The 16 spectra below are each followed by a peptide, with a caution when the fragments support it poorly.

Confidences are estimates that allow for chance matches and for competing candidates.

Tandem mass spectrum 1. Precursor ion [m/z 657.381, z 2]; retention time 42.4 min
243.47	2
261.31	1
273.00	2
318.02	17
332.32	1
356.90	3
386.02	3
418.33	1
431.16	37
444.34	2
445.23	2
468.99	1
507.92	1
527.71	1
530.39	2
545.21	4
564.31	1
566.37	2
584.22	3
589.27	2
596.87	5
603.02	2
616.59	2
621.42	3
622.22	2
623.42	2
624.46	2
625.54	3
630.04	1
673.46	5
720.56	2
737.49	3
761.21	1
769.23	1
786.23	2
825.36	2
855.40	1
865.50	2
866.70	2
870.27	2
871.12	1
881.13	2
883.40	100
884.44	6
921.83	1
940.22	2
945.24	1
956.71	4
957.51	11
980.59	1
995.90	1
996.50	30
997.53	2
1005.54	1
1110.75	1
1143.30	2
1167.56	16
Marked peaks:
- b2, 318.02
- y3, 356.90
- b3, 431.16
- y5, 545.21
- b10++, 584.22
- y6, 673.46
- y7, 786.23
- y8-H2O, 865.50
- b7, 870.27
- b7 13C, 871.12
- y8, 883.40
- y8 13C, 884.44
- b8, 957.51
- y9, 996.50
- y9 13C, 997.53
- b10, 1167.56
Suggested sequence: (cam)-IM(ox)IPLKTSPLQ [very likely]
Chemical formula: C59H104N14O17S | Theoretical neutral mass: 1312.7425 Da | Bonds covered: 8 of 10 | Protein's organism: Mus musculus | Order not shown by the fragments: I1-M2, P9-L10

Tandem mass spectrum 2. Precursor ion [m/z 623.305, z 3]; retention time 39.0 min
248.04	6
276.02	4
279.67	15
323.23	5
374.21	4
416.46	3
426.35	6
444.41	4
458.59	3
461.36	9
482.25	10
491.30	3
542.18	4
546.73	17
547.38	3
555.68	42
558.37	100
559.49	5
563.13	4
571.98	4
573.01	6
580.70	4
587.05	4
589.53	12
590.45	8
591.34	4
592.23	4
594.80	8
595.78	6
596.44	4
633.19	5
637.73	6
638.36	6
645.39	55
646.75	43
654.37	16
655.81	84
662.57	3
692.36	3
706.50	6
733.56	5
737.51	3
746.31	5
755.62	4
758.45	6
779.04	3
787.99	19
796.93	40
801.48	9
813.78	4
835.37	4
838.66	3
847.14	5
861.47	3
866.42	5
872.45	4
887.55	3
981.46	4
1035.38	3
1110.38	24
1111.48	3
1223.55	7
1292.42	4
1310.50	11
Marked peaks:
- y5++, 279.67
- y3, 374.21
- y4, 461.36
- b8-H2O++, 482.25
- b8++, 491.30
- b9-H2O++, 546.73
- b9++, 555.68
- y5, 558.37
- y5 13C, 559.49
- y6, 645.39
- b11-H2O++, 646.75
- b11++, 655.81
- y13++, 746.31
- y7, 758.45
- y14-H2O++, 787.99
- y14++, 796.93
- b7, 866.42
- y8, 887.55
- b8, 981.46
- b9, 1110.38
- b9 13C, 1111.48
- b10, 1223.55
- b11, 1310.50
Suggested sequence: (cam)-AFTGREFDELSPSAQR [likely]

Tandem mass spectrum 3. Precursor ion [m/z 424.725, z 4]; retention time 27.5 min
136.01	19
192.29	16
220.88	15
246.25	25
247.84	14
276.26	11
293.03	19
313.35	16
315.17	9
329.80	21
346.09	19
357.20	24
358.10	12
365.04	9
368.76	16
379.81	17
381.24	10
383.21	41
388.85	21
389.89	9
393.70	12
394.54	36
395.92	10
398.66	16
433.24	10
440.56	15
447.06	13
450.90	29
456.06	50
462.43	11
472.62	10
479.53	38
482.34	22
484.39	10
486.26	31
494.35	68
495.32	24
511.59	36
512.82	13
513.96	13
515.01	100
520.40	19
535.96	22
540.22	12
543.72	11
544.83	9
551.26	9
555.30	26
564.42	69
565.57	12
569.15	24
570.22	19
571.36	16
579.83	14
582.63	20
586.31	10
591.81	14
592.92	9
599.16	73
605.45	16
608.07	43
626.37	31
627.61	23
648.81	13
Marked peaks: nothing assigned
Suggested sequence: no confident match

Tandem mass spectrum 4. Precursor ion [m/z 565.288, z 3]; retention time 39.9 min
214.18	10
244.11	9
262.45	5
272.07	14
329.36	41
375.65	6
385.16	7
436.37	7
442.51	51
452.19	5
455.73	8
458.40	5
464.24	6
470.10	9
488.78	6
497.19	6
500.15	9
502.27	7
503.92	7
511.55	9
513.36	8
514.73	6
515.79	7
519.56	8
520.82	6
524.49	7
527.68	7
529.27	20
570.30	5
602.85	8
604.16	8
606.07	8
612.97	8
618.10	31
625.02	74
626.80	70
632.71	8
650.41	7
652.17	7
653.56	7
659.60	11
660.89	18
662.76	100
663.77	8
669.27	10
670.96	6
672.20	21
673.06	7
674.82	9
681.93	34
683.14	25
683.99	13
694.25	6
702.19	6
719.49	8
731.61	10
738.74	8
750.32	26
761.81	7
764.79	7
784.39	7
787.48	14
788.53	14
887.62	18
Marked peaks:
- y2-H2O, 214.18
- y3, 329.36
- y4, 442.51
- b7++, 455.73
- b8++, 513.36
- y9++, 529.27
- b9++, 570.30
- b10-H2O++, 618.10
- b10++, 626.80
- y6, 669.27
- b6, 750.32
- y7, 784.39
Suggested sequence: (cam)-SNQHLIC(cam)DNLLPGR [long shot] / SNQH(cam)LIC(cam)DNLLPGR [long shot]

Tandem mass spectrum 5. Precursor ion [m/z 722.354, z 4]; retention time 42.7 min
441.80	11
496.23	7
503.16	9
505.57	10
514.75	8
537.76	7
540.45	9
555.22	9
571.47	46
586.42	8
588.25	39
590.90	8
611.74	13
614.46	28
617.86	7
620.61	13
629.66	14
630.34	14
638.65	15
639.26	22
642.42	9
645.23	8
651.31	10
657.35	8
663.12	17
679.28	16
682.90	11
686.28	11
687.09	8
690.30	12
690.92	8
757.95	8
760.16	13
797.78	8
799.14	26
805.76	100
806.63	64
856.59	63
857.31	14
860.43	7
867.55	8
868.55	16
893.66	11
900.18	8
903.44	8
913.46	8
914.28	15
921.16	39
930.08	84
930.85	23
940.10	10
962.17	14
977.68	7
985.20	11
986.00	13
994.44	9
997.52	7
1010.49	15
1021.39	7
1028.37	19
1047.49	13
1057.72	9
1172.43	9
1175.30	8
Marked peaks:
- b9++, 514.75
- y14+++, 537.76
- y15+++, 571.47
- b10++, 588.25
- b11++, 638.65
- y17+++, 663.12
- b7, 799.14
- y14++, 805.76
- y15++, 856.59
- b8, 900.18
- y16++, 930.08
- y9 or y17-H2O++, 985.20
- y17++, 994.44
- b9, 1028.37
- b10, 1175.30
Suggested sequence: KYESAYGTQFTPC(pam)QLLLDHANNSSK [long shot]

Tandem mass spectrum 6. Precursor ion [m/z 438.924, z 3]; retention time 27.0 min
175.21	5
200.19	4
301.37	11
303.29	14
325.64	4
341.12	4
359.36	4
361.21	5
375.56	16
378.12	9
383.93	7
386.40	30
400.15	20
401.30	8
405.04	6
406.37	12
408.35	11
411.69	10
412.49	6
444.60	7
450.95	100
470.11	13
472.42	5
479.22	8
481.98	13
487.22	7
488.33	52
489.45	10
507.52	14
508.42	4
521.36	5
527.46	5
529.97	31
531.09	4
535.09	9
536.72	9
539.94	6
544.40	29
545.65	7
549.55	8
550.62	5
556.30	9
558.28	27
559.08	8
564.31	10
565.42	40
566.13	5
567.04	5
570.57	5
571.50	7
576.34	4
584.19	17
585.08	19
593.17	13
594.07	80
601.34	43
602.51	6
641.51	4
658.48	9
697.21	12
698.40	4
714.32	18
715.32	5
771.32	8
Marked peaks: nothing assigned
Suggested sequence: not identified

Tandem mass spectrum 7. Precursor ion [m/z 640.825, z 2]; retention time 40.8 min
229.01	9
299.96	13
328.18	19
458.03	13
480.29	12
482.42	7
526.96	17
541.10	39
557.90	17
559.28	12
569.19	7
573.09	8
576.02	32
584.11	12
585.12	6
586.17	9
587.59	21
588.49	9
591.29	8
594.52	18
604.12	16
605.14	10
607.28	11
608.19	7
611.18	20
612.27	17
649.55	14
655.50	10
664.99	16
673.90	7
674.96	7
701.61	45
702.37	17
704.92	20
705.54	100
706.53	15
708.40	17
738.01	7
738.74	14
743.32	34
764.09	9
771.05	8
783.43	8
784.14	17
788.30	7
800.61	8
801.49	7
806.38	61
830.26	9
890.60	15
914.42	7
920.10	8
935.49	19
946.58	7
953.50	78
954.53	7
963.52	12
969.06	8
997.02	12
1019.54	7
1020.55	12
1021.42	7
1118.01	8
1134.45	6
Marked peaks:
- b3, 229.01
- b4, 328.18
- y4, 480.29
- y10++, 526.96
- b6, 576.02
- y12++, 584.11
- y6-NH3, 591.29
- y7, 705.54
- y7 13C, 706.53
- b9-H2O, 783.43
- y8-H2O, 788.30
- y8, 806.38
- y9-H2O, 935.49
- y9, 953.50
- y9 13C, 954.53
- b11, 1019.54
Suggested sequence: (cam)-GGGVFTPGAAFSR [toss-up]

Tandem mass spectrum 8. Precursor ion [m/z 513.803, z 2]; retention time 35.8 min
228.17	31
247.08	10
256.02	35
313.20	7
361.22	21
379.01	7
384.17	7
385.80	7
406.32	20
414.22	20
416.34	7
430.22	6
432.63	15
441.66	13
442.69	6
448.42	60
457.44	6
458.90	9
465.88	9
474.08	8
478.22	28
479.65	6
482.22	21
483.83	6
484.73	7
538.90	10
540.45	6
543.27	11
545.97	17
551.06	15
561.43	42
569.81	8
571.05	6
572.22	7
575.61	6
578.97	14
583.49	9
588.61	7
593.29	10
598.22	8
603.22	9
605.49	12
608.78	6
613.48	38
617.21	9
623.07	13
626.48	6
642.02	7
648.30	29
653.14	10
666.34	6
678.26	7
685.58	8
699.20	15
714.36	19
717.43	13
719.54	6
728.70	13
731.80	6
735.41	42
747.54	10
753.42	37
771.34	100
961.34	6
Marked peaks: nothing assigned
Suggested sequence: unassigned

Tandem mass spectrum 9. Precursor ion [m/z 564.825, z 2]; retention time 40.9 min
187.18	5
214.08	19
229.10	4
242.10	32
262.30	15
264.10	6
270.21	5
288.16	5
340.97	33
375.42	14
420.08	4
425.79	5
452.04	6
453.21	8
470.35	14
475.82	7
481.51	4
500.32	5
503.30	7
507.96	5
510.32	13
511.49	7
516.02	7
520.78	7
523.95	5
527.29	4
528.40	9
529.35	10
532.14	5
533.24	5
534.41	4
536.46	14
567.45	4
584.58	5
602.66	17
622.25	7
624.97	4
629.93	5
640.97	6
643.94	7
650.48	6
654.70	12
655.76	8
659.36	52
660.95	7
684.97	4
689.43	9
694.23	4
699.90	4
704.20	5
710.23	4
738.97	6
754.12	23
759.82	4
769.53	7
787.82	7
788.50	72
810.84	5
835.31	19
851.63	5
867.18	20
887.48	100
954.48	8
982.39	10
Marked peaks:
- a2, 214.08
- b2, 242.10
- y2, 262.30
- b3, 340.97
- y3, 375.42
- b4-NH3, 453.21
- b4, 470.35
- y5-NH3, 528.40
- y7, 659.36
- y8, 788.50
- y9, 887.48
- b10, 954.48
Suggested sequence: (cam)-ALVEGGGILSR [likely]

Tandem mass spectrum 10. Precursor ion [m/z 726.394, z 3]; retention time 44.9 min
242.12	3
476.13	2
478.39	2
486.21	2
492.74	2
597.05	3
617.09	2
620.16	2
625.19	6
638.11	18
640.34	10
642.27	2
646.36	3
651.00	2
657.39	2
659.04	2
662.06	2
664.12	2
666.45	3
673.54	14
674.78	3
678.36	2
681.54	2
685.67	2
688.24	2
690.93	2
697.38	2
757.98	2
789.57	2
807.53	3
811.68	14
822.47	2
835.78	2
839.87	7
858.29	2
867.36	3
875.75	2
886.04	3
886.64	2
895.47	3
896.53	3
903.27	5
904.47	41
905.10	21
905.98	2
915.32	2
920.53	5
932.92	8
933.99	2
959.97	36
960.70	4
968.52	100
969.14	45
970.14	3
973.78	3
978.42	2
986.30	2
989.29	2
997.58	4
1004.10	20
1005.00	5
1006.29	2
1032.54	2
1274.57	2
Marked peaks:
- b2, 242.12
- y10++, 638.11
- y16-H2O+++ or y16-NH3+++, 640.34
- y11++, 673.54
- y13++, 811.68
- y15-H2O++, 895.47
- y15++, 904.47
- y7, 920.53
- y16-H2O++ or y16-NH3++, 959.97
- y16++, 968.52
- y17++, 1004.10
Suggested sequence: (cam)-LAQGEYIAPEKIENIYLR [toss-up]

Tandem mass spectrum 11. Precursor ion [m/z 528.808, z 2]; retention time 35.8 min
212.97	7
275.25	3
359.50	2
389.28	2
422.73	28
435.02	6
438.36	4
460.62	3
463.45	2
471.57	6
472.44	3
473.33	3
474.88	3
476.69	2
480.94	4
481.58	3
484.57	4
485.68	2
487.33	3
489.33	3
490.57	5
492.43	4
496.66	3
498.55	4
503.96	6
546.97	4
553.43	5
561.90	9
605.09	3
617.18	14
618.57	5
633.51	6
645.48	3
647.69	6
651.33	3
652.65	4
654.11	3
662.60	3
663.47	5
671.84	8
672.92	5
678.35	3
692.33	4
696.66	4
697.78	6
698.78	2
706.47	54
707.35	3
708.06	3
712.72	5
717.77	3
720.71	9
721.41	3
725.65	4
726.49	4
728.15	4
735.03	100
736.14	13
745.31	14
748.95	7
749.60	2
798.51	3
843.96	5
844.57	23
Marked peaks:
- b2, 212.97
- y7++, 422.73
- y5, 617.18
- y6, 745.31
- y7, 844.57
Suggested sequence: LVVQID(cam)NAK [toss-up] / LVVQIDNAK(cam) [long shot]

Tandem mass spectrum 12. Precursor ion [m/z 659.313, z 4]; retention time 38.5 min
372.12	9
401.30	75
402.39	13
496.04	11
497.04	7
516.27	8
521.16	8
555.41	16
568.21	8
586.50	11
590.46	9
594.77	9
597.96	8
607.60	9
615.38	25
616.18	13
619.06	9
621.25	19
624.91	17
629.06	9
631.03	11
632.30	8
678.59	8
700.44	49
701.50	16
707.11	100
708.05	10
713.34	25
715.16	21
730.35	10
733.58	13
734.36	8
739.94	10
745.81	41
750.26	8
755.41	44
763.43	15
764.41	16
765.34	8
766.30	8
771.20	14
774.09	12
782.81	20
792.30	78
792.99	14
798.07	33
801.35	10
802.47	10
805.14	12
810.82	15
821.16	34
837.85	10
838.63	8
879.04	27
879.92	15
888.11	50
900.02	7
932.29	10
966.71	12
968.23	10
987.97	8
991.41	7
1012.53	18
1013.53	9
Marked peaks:
- b2, 372.12
- y3, 401.30
- y3 13C, 402.39
- y4, 516.27
- b8++, 555.41
- y6, 700.44
- y6 13C, 701.50
- y12++, 707.11
- y19+++, 755.41
- y13++, 763.43
- y20+++, 798.07
- y14++, 821.16
- y16++, 966.71
- b15++, 968.23
Suggested sequence: (cam)-WQM(ox)ALYKDLPNRTEDPSDPER [likely]

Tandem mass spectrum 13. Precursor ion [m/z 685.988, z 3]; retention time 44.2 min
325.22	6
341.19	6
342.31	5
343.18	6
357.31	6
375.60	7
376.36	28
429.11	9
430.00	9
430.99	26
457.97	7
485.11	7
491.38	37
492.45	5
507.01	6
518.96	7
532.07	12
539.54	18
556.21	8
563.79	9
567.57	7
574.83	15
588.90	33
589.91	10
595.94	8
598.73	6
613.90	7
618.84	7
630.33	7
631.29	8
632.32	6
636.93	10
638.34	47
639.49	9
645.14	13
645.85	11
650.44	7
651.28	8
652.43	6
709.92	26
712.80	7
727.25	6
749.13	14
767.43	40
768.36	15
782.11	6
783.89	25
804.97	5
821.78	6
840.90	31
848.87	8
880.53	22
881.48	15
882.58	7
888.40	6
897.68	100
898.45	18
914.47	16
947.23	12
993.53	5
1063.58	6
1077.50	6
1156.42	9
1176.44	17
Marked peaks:
- y4, 376.36
- y5, 491.38
- y5 13C, 492.45
- b9++, 588.90
- y6, 638.34
- y6 13C, 639.49
- b11++, 709.92
- y7, 767.43
- y7 13C, 768.36
- b13++, 840.90
- y8, 880.53
- y8 13C, 881.48
- y15++, 897.68
- y16++, 947.23
- y9, 993.53
- b8, 1063.58
- b9, 1176.44
Suggested sequence: YVDEAH(cam)QYILEFDGGSR [toss-up] / YVDE(cam)AHQYILEFDGGSR [long shot] / YVD(cam)EAHQYILEFDGGSR [long shot]

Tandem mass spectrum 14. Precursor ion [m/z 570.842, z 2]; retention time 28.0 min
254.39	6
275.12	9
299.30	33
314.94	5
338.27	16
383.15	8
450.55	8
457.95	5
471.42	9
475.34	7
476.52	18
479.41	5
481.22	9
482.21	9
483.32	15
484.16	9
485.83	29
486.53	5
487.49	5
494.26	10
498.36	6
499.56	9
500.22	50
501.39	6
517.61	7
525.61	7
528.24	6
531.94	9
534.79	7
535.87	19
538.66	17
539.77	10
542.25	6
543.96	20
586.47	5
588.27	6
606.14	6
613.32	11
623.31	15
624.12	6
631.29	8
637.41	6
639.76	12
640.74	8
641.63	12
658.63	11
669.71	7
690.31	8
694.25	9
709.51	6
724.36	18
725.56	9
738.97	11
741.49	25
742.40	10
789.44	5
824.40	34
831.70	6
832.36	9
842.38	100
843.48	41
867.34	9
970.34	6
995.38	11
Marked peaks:
- y2, 275.12
- b2, 299.30
- b3-NH3, 383.15
- y4-NH3, 483.32
- y8++, 485.83
- y4, 500.22
- y4 13C, 501.39
- b4, 528.24
- y5, 613.32
- b5-H2O, 623.31
- b5-H2O 13C, 624.12
- y6-NH3, 724.36
- y6, 741.49
- y6 13C, 742.40
- y7, 842.38
- y7 13C, 843.48
Suggested sequence: (cam)-LKTQLPQQK [very likely]
Chemical formula: C50H89N15O15 | Theoretical neutral mass: 1139.6663 Da | Bonds covered: 6 of 8 | Protein's organism: Mus musculus | Order not shown by the fragments: P6-Q7, Q8-K9

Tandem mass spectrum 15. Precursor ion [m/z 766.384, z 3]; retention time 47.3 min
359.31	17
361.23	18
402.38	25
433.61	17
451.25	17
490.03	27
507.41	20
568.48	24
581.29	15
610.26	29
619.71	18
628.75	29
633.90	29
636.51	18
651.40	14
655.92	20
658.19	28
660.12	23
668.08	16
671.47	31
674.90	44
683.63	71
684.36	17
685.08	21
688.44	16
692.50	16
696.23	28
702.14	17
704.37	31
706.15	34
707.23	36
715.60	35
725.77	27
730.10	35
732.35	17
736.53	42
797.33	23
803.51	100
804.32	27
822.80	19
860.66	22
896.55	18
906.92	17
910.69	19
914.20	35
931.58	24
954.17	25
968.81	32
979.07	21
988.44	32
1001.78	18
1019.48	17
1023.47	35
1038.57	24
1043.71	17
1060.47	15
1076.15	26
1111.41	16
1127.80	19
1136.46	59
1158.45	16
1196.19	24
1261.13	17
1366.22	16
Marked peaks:
- y4, 490.03
- y10++, 581.29
- b10-H2O++, 610.26
- b10++, 619.71
- b11-H2O++, 674.90
- b11++, 683.63
- y6, 706.15
- b17++, 1019.48
- b8, 1023.47
- y9, 1060.47
- b18++, 1076.15
- b9, 1136.46
Suggested sequence: (cam)-KLEFDGLYITEQPSEDDIK [long shot] / KLE(cam)FDGLYITEQPSEDDIK [long shot] / KLEFD(cam)GLYITEQPSEDDIK [long shot] / K(cam)LEFDGLYITEQPSEDDIK [long shot]

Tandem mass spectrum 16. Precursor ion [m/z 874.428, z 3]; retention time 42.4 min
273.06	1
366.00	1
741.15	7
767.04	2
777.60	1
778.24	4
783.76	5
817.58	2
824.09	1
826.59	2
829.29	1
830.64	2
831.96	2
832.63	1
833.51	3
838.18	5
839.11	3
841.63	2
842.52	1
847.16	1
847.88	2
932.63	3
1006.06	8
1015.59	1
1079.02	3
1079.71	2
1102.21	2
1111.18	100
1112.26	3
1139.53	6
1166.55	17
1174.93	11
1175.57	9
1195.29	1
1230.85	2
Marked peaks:
- y20+++, 783.76
- y16++, 932.63
- y17++, 1006.06
- y19++, 1111.18
- y20-NH3++ or y20-H2O++, 1166.55
- y20++, 1174.93
Suggested sequence: (cam)-NTQPIM(ox)DTDGSYFVYSKLNVQK [long shot]

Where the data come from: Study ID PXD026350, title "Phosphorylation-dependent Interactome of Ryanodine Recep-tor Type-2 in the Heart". The sample was prepared from Mus musculus. The study maps proteins that bind the cardiac ryanodine receptor RyR2 in mouse ventricles and asks how phosphorylation at serine 2814 changes these interactions. Wild-type ventricular lysates were pulled down with anti-RyR2 antibody, IgG isotype control or beads only. Parallel anti-RyR2 pull-downs were done from wild-type, S2814A (non-phosphorylatable) and S2814D (phosphomimetic) knock-in mice. Sample details: material: heart ventricle lysate. Proteins were digested with trypsin. Measured on LTQ Orbitrap Discovery (CID). MS2 resolution: low (0.5 m/z tolerance).